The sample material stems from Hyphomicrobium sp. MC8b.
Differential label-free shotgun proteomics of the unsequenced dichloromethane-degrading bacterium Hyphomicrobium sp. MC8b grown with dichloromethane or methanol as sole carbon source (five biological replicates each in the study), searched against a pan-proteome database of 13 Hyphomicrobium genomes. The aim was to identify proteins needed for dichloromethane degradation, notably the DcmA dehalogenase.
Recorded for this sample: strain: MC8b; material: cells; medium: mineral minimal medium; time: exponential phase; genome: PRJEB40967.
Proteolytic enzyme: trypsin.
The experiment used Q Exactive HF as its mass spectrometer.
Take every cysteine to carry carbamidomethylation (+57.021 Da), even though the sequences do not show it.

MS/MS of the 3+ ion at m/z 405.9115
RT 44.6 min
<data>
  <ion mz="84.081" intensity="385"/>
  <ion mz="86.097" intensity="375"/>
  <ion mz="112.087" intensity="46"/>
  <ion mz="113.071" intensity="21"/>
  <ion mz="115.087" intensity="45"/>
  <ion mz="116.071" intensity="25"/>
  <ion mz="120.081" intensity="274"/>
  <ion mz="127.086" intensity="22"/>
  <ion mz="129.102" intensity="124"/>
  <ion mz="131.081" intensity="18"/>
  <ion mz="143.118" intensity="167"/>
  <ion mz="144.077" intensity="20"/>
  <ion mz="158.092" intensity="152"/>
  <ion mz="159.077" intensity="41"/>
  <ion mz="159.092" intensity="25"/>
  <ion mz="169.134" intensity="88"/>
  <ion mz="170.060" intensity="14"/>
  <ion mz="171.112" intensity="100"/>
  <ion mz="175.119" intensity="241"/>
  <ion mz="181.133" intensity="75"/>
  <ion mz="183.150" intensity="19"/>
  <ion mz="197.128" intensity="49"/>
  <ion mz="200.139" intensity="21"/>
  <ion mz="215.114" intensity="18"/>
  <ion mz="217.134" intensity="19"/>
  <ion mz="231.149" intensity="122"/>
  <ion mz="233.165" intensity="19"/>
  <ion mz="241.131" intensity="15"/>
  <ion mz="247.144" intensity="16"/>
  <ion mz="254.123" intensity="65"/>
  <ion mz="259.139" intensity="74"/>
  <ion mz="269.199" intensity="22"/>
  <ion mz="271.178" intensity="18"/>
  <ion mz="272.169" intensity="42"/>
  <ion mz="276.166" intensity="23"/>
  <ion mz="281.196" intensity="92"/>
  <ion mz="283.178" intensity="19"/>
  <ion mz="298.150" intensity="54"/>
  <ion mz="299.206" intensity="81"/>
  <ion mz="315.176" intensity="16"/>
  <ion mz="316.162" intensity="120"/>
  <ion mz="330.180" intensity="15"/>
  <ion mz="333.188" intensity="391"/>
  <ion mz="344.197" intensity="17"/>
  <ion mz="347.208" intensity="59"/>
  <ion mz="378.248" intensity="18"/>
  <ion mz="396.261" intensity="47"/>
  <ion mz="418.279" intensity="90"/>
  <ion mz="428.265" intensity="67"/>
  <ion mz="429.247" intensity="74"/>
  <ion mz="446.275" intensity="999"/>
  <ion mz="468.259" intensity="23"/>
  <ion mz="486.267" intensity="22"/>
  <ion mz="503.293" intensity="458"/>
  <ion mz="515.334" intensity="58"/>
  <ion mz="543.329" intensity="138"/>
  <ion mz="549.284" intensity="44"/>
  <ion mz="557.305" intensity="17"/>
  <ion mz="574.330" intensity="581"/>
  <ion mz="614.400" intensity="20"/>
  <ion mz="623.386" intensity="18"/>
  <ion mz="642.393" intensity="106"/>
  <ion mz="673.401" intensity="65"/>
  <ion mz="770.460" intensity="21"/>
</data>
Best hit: KAVFPVAGLGTR
Conf.: confident, 99%
Modified residues: none | Formula: C56H94N16O14 | Monoisotopic mass: 1214.7135 Da | Precursor mass error: -0.7 ppm | Explained intensity: 85% | Cleavages seen: 10 of 11 | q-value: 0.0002 | Order not shown by the fragments: K1-A2
Labelled peaks: 84.08 is imm. K-NH3, 86.10 is imm. L/I, 112.09 is imm. R-NH3, 120.08 is imm. F, 131.08 is internal GT-CO, 143.12 is internal AV-CO, 158.09 is y1-NH3, 159.08 is internal GT, 169.13 is internal PV-CO, 171.11 is internal AV, 175.12 is y1, 197.13 is internal PV, 200.14 is b2, 247.14 is internal VF, 259.14 is y2-NH3, 272.17 is b5++, 276.17 is y2, 281.20 is b3-H2O, 299.21 is b3, 315.18 is y3-H2O, 316.16 is y3-NH3, 333.19 is y3, 344.20 is internal VFP, 418.28 is a4, 428.27 is b4-H2O, 429.25 is b4-NH3, 446.28 is b4, 486.27 is y5-NH3, 503.29 is y5, 515.33 is a5, 543.33 is b5, 557.31 is y6-NH3, 574.33 is y6, 614.40 is a6, 642.39 is b6, 673.40 is y7, 770.46 is b8